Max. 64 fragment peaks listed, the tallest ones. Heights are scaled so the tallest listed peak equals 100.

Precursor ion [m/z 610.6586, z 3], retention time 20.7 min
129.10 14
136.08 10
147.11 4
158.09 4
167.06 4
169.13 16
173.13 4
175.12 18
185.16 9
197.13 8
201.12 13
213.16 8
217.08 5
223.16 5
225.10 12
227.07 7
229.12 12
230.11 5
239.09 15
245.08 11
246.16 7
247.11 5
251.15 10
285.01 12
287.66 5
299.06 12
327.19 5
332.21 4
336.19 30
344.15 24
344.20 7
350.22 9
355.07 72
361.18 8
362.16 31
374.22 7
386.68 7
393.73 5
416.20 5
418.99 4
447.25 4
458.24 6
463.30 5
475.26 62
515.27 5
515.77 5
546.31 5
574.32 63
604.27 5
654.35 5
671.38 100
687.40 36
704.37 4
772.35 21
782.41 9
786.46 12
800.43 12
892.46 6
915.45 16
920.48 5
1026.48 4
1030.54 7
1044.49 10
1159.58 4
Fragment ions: 175.12 [y1 +R]; 246.16 [y2 +A]; 374.22 [y3 +Q]; 475.26 [y4 +T]; 671.38 [y6 +PV]; 336.19 [y6^2]; 800.43 [y7 +E]; 915.45 [y8 +D]; 1044.49 [y9 +E]; 225.10 [b2 +SH]; 362.16 [b3 +H]; 574.32 [b5 +IV]; 287.66 [b5^2]; 687.40 [b6 +I]; 344.20 [b6^2]; 786.46 [b7 +V]; 393.73 [b7^2]; 1030.54 [b9 +ED]; 515.77 [b9^2]; 1159.58 [b10 +E]; 158.09 [y1-NH3]; 458.24 [y4-NH3]; 654.35 [y6-NH3]; 327.19 [y6-H2O^2]; 782.41 [y7-H2O]; 1026.48 [y9-H2O]; 344.15 [b3-H2O]; 229.12 [b4-H2O^2]; 546.31 [a5]; 169.13 [internal PV-CO]; 173.13 [internal VT-CO]; 185.16 [internal IV-CO]; 197.13 [internal PV]; 201.12 [internal VT]; 213.16 [internal IV]; 217.08 [internal ED-CO]; 223.16 [internal HI-CO]; 227.07 [internal ED-H2O]; 230.11 [internal TQ]; 245.08 [internal ED]; 251.15 [internal HI]; 350.22 [internal HIV]; 463.30 [internal HIVI]
First choice: SHHIVIVEDEPVTQAR
Reliability: very likely, 90%
Not ruled out: none in contention
Mods: none
Molecular formula: C79H128N24O26
Precursor mass error: +5.9 ppm
Matched intensity: 74%
Neutral mass: 1828.954 Da

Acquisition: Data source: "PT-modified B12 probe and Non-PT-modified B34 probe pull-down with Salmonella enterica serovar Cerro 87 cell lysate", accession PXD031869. Origin (species): Salmonella enterica subsp. enterica serovar Cerro. Experimental condition: strain: Cerro 87; material: cell lysate pull-down; medium: LB; treatment: PT-modified DNA probe B12 pull-down. The protease used was trypsin. Instrument | Q Exactive.